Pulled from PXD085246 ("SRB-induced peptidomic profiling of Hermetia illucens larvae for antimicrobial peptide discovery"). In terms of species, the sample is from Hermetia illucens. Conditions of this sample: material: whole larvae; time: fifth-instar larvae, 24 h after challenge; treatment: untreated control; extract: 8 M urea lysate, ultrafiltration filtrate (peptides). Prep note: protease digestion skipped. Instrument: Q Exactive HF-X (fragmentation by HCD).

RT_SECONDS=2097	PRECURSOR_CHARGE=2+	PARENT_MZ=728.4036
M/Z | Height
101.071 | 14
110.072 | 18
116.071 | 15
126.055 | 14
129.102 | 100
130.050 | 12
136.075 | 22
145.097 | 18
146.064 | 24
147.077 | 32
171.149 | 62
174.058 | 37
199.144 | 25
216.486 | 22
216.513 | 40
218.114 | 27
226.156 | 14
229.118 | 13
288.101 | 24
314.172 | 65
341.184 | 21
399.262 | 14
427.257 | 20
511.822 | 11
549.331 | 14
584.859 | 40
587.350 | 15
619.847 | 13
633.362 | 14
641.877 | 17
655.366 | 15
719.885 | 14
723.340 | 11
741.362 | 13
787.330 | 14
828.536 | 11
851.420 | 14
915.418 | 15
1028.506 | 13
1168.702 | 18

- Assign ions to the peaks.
  147.077,y1 +Q
218.114,y2 +A
587.350,y5 +KLQ
828.536,y7 +LK
1168.702,y10 +PDK
584.859,y10++
641.877,y11++ +N
174.058,b1 +(ac)-M
288.101,b2 +N
741.362,b6
619.847,b10++
655.366,b11++ +A
130.050,y1-NH3
633.362,y11-NH3++
723.340,b6-H2O
146.064,a1
719.885,precursor-NH3++
341.184,internal PDK
101.071,Q immonium

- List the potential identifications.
  (ac)-MNPDKLKKLQAQ
Match probability: 99%

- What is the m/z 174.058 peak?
  The ion b1 gives the peak at m/z 174.058; it corresponds to the first residue (M), charge 1+.

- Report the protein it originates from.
  Transcription factor BTF3 (HERILL_LOCUS6541, A0A7R8UN70), residues 1 to 12.